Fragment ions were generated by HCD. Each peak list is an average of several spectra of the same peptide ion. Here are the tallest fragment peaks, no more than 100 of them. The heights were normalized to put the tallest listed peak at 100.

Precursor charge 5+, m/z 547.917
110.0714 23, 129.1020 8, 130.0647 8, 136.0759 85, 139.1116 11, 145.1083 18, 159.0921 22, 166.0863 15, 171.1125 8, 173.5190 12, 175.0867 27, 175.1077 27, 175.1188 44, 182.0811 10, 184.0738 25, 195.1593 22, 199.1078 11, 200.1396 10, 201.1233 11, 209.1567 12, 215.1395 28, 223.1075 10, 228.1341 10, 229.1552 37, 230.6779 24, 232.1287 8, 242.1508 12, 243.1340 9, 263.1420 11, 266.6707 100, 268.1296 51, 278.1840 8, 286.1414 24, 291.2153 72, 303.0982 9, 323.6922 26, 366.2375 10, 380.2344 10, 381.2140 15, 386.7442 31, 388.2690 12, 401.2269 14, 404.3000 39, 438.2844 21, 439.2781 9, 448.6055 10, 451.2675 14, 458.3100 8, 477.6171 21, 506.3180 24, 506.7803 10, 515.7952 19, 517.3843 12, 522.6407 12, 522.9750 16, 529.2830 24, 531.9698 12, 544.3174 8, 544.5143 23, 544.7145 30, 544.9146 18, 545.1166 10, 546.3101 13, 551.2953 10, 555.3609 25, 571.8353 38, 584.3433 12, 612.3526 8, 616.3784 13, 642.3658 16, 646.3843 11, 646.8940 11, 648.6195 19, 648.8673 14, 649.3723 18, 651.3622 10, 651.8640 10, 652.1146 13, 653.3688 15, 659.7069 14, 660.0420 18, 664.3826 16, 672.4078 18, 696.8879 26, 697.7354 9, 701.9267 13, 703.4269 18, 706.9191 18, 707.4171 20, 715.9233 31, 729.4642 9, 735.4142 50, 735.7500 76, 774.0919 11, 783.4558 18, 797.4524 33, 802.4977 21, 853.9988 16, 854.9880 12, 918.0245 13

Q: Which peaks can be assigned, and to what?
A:
  175.12 y1 +R
  546.31 y4 +QSR
  386.74 y6^2 +LL
  451.27 y7^2 +E
  571.84 y9^2 +LQ
  653.37 y10^2 +Y
  696.89 y11^2 +S
  659.71 y15^3
  735.41 y17^3 +NI
  209.16 b1^2 +(itraq4)-K(itraq4)
  266.67 b2^2 +D
  646.38 b3 +N
  323.69 b3^2
  380.23 b4^2 +I
  672.41 b8^2
  448.61 b8^3
  715.92 b9^2 +S
  477.62 b9^3
  797.45 b10^2 +Y
  531.97 b10^3
  854.00 b11^2 +L
  918.02 b12^2 +Q
  612.35 b12^3
  401.23 y3-NH3
  529.28 y4-NH3
  642.37 y5-NH3
  506.78 y8-NH3^2
  506.32 b6-NH3^2
  706.92 b9-H2O^2
  707.42 b9-NH3^2
  544.32 precursor-H2O^5
  544.51 precursor-NH3^5
  200.14 int. NI-CO
  215.14 int. EL-CO
  228.13 int. NI
  242.15 int. LQ
  243.13 int. EL
  136.08 imm(Y)
  159.09 imm(W)
  145.11 cleaved tag
  544.71 precursor-NH3^5 isotope
  544.91 precursor-NH3^5 2nd isotope
  545.12 precursor-NH3^5 3rd isotope
  660.04 y15^3 isotope
  735.75 y17^3 isotope

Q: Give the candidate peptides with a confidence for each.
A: (itraq4)-K(itraq4)DNILRLW(ox)SYLQELLQSRR 0.99

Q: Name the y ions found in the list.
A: y1, y4, y6, y7, y9, y10, y11, y15 and y17.